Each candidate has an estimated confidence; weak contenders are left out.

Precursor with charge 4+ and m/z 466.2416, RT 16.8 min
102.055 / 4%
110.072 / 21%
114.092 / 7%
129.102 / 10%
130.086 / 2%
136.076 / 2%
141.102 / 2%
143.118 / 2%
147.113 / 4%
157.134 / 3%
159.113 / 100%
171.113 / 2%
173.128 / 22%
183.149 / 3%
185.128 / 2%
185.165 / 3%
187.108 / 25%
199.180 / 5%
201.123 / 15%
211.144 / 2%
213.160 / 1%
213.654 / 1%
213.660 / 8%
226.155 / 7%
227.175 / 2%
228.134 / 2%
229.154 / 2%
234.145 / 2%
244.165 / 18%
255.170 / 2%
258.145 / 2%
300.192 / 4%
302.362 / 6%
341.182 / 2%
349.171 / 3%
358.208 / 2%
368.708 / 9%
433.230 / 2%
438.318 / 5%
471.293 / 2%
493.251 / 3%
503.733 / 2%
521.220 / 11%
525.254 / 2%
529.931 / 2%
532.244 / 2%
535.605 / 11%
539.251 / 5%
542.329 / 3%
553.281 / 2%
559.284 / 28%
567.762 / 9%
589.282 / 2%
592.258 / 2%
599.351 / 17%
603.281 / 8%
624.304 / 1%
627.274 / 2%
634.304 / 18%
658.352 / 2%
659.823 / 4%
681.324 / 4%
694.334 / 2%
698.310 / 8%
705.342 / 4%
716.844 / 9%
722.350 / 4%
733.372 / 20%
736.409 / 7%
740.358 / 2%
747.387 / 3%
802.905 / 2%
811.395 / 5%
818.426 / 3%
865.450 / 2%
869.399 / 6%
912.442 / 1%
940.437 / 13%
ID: SVAPDREEIEHGALNPK 99%
Elemental formula: C79H128N24O28; Theoretical neutral mass: 1860.9330 Da; Share of listed intensity explained: 54%; Bond coverage: 10 of 16; Observed mass: 1860.937 Da
Fragment assignments: 159.113 a2, 559.284 y15^3, 187.108 b2, 110.072 immonium H, 244.165 y2, 599.351 y6, 535.605 y14^3, 129.102 y1-18, 368.708 y7^2, 736.409 y7, 226.155 y2-18, 147.113 y1, 102.055 immonium E, 157.134 internal AL-28, 542.329 y5, 802.905 y14^2, 143.118 internal VA-28, 185.128 internal AL, 627.274 internal PDREE, 433.230 y8^2, 258.145 b3, 358.208 y3, 740.358 internal PDREEI, 228.134 internal LN, 341.182 y3-17, 865.450 y8, 471.293 y4, 130.086 y1-17, 171.113 internal VA

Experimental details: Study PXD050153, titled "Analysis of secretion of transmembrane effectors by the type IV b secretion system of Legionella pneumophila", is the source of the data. Sample source (organism): Legionella pneumophila. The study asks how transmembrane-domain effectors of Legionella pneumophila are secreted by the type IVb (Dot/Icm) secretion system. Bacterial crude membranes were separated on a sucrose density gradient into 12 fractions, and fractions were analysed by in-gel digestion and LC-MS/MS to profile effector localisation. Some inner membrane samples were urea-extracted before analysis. Sucrose gradient membrane fractionation into 12 fractions, optional 8 M urea extraction, SDS-PAGE, in-gel trypsin/chymotrypsin digestion; Easy-nLC 1200 reversed phase 57 or 87 min gradient, Q Exactive HF data-dependent HCD. Enzyme used for proteolysis: trypsin. Dissociation method: HCD.